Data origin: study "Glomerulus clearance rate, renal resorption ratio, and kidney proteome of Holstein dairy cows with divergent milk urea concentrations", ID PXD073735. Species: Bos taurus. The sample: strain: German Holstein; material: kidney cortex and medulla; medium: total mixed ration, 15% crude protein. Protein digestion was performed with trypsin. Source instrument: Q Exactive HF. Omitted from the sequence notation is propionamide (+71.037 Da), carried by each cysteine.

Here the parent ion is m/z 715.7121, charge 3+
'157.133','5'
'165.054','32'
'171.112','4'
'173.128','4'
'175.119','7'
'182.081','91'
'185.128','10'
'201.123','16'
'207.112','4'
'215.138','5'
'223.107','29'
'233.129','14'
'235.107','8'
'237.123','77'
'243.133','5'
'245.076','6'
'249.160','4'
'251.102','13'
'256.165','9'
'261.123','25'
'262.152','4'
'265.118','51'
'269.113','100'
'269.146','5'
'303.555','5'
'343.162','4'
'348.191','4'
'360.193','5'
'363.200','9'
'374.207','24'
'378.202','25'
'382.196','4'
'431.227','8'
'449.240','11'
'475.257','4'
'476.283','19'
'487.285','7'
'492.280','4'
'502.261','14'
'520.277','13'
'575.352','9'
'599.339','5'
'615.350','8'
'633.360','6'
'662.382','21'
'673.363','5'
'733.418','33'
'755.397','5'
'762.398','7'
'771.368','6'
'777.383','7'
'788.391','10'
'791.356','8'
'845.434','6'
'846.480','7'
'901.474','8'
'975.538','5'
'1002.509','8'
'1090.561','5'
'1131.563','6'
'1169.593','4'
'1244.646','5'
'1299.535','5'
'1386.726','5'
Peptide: TYLAALETLDNGKPYIISY, probability 99%
Mods: none; Chemical formula: C100H153N21O31; Calculated mass: 2144.1041 Da; Error: +4.8 ppm; Intensity explained: 65%; Bond coverage: 11 of 18; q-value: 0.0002; Protein: Aldehyde dehydrogenase, mitochondrial (ALDH2, P20000); Species: Bos taurus; Precursor neutral mass: 2144.114 Da; Residues the ladder does not order: T1-Y2, T8-L9, D10-K13, P14-I16
Peak annotations: [(157.133, "internal-LA-CO"), (173.128, "internal-IS-CO"), (182.081, "y1"), (185.128, "internal-LA"), (201.123, "internal-IS"), (215.138, "internal-TL"), (233.129, "internal-PY-CO"), (237.123, "a2"), (243.133, "internal-LE"), (251.102, "y2-H2O"), (256.165, "internal-LAA"), (261.123, "internal-PY"), (265.118, "b2"), (269.113, "y2"), (343.162, "internal-LDN"), (348.191, "internal-YLA"), (360.193, "b3-H2O"), (374.207, "internal-PYI"), (378.202, "b3"), (382.196, "y3"), (431.227, "b4-H2O"), (449.240, "b4"), (492.280, "a5"), (502.261, "b5-H2O"), (520.277, "b5"), (615.350, "b6-H2O"), (633.360, "b6"), (755.397, "y6"), (762.398, "b7"), (845.434, "b8-H2O"), (1169.593, "y10")]